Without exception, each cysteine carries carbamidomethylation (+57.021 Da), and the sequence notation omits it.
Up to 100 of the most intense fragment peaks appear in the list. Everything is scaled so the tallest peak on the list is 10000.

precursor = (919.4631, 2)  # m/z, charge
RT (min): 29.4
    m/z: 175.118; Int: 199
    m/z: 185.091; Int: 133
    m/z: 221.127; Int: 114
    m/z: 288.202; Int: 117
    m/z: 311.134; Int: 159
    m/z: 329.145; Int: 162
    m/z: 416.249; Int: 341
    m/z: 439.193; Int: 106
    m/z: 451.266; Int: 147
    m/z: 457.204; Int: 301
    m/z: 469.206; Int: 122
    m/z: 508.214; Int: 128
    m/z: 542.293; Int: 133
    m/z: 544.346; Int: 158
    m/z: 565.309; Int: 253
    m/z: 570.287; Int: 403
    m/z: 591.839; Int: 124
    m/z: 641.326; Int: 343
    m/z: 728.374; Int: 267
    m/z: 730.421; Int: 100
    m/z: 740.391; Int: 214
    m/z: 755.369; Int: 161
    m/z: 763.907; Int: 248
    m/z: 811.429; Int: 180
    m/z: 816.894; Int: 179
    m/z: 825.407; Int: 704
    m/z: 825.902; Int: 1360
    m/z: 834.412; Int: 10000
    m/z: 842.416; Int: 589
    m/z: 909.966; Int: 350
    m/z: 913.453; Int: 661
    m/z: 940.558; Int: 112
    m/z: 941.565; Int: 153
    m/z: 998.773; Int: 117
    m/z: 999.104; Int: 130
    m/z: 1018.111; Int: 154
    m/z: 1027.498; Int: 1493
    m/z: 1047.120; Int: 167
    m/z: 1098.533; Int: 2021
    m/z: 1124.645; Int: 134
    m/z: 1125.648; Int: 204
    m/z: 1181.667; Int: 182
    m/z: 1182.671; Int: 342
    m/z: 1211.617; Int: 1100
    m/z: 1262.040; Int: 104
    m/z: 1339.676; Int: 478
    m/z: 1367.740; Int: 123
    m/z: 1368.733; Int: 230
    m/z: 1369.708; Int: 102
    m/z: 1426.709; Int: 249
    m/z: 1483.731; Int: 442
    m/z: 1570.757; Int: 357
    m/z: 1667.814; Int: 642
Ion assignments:
175.118  y1
185.091  int. PS
288.202  y2
329.145  int. PSGS
451.266  y3
457.204  int. PSGSQ
565.309  y4
570.287  int. PSGSQL
728.374  y5
740.391  b8
811.429  b9
825.407  y15-18^2+
825.902  y15-17^2+
834.412  y15^2+
842.416  y6
913.453  y7
1027.498  y8
1098.533  y9
1211.617  y10
1339.676  y11
1426.709  y12
1483.731  y13
1570.757  y14
1667.814  y15
Best hit: AVPSGSQLANANYNYIR
Reliability: secure
Monoisotopic mass: 1836.9119 Da
Mass error: -0.1 ppm
Matched intensity: 82%
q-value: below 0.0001
Neutral mass: 1836.912 Da
Specificity: one end was not made by the enzyme

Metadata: The sample was prepared from Ferrimicrobium acidiphilum DSM 19497. Protease for the digest: trypsin. Instrument: Orbitrap Fusion (fragmentation by HCD).